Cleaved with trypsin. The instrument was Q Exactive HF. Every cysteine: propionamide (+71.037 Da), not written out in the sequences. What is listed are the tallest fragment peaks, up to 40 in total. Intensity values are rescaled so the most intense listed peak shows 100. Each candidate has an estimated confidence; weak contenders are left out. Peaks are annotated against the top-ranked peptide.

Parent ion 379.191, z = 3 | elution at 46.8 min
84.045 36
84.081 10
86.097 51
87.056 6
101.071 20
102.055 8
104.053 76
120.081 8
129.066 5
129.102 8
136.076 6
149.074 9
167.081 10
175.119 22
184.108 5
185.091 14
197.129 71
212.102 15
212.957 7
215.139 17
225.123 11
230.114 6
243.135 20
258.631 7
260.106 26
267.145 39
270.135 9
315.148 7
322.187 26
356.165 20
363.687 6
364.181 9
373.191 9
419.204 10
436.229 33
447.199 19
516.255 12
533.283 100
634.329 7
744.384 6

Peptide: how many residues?
It has 9 residues.

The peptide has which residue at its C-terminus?
Arginine, i.e. R.

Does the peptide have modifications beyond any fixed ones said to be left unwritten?
Negative.

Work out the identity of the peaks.
y1 +R 175.119, y2 +F 322.187, y3 +N 436.229, y4 +P 533.283, y4 2+ 267.145, y5 +T 634.329, b2 +EL 243.135, y3-NH3 419.204, y4-NH3 516.255, y4-NH3 2+ 258.631, y6-H2O 744.384, b2-H2O 225.123, b3-H2O 356.165, a1 102.055, a2 215.139, precursor-H2O 3+ 373.191, internal PN-CO 184.108, internal PN 212.102, internal QT 230.114, internal MQ 260.106, Imm-E-H2O 84.045, Imm-L/I 86.097, Imm-N 87.056, Imm-Q 101.071, Imm-M 104.053, Imm-F 120.081

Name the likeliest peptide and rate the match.
ELMQTPNFR
Certainty: 99%

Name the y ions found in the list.
y1, y2, y3, y4 and y5.

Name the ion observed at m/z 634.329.
m/z 634.329 is labelled y5, which refers to the last 5 residues (TPNFR), charge 1+.

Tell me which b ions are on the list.
b2.

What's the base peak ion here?
The peak at m/z 533.283 is y4: the last 4 residues (PNFR), charge 1+.